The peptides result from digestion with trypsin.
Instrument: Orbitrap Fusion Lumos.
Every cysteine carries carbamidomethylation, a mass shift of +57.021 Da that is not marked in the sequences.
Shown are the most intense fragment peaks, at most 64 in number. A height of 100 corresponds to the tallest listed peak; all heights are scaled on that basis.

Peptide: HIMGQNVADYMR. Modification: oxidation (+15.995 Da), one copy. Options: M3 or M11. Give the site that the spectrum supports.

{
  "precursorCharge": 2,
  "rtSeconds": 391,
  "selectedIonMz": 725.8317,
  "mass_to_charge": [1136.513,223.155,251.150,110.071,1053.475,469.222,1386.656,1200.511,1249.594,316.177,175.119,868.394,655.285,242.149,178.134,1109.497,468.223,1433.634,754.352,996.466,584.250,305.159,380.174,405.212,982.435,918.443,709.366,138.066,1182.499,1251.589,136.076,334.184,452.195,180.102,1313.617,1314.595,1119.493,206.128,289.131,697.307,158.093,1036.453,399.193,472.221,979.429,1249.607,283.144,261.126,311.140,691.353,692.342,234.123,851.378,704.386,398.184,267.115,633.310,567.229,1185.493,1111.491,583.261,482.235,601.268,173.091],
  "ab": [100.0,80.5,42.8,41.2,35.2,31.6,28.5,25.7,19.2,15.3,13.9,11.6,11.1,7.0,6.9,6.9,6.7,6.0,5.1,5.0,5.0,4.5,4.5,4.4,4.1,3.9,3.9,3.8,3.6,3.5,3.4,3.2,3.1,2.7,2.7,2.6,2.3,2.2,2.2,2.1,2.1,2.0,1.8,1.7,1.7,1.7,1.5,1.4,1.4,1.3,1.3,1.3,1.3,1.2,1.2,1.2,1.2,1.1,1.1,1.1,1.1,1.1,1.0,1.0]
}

What is seen for y3 at 469.222, y7 at 868.394 and y9 at 1053.475 fits M3 and does not fit M11. Answer: M3 (HIM[Oxidation]GQNVADYMR).

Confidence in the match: almost certain
Identified fragments: 175.119 is y1; 469.222 is y3; 584.250 is y4; 655.285 is y5; 754.352 is y6; 868.394 is y7; 996.466 is y8; 1053.475 is y9; 1200.511 is y10; 251.150 is b2; 398.184 is b3; 583.261 is b5; 697.307 is b6; 982.435 is b9; 158.093 is y1-NH3; 289.131 is y2-NH3; 452.195 is y3-NH3; 567.229 is y4-NH3; 851.378 is y7-NH3; 979.429 is y8-NH3; 1036.453 is y9-NH3; 1136.513 is y10-CH4SO; 1182.499 is y10-H2O; 1249.594 is y11-CH4SO; 334.184 is b3-CH4SO; 380.174 is b3-H2O; 633.310 is b6-CH4SO; 918.443 is b9-CH4SO; 223.155 is a2; 261.126 is int IM[Oxidation]; 110.071 is imm. H; 136.076 is imm. Y